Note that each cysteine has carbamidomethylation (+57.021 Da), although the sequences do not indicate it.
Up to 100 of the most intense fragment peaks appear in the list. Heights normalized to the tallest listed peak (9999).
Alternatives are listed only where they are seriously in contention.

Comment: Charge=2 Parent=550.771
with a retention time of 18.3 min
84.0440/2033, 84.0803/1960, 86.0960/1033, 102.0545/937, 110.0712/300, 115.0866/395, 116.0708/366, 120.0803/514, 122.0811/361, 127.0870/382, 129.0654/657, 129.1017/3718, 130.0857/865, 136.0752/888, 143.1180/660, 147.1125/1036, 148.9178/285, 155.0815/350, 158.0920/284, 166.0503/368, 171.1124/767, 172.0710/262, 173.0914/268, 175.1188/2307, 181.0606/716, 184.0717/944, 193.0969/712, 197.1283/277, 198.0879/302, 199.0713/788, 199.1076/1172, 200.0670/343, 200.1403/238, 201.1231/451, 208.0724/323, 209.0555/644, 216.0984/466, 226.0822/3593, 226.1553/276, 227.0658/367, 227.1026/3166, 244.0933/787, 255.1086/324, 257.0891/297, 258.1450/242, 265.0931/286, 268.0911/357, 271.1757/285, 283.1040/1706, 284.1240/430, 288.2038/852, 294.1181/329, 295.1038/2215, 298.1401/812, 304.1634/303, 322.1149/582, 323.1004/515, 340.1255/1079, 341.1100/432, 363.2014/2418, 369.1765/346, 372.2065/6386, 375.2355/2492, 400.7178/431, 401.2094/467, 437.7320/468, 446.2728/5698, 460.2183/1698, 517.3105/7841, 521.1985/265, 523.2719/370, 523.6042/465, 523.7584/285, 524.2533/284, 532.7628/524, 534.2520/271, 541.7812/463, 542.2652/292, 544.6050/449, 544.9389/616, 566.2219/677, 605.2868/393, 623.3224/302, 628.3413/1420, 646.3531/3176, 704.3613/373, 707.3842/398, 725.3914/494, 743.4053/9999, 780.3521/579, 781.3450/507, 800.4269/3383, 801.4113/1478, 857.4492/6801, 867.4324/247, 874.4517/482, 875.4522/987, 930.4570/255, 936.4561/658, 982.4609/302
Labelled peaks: {"743.41": "y(7)+", "517.31": "y(5)+", "857.45": "y(9)+", "372.21": "y(7)++", "446.27": "y(4)+", "226.08": "b(2)-H2O+", "800.43": "y(8)+", "646.35": "y(6)+", "227.10": "internal PE", "375.24": "y(3)+", "363.20": "y(7)-H2O++", "175.12": "y(1)+", "84.04": "Imm-E-H2O", "283.10": "b(3)-H2O+", "628.34": "y(6)-H2O+", "199.11": "internal PE-CO", "340.13": "b(4)-H2O+", "86.10": "Imm-L/I", "102.05": "a(1)+", "288.20": "y(2)+", "298.14": "internal PEA", "244.09": "b(2)+", "566.22": "b(6)-H2O+", "725.39": "y(7)-H2O+", "216.10": "a(2)+", "201.12": "internal SL", "341.11": "b(4)-NH3+", "400.72": "y(8)++", "284.12": "internal GPE", "127.09": "internal GP-CO", "227.07": "b(2)-NH3+", "155.08": "internal GP", "369.18": "internal PEAA", "271.18": "y(2)-NH3+", "158.09": "y(1)-NH3+", "172.07": "internal NG"}
Peptide candidates:
#1 ENGGPEAASLR [99%]
Elemental formula: C44H73N15O18 | Calculated monoisotopic mass: 1099.5258 Da | Matched intensity: 66% | Observed mass: 1099.527 Da

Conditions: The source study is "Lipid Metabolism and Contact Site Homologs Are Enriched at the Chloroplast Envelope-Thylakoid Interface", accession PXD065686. Organism: Lathyrus oleraceus. Experimental condition: material: chloroplast membrane fraction; extract: sucrose gradient membrane fraction, in-gel tryptic digest. Proteolysis was carried out with trypsin. Tandem mass spectra were obtained on Orbitrap Eclipse.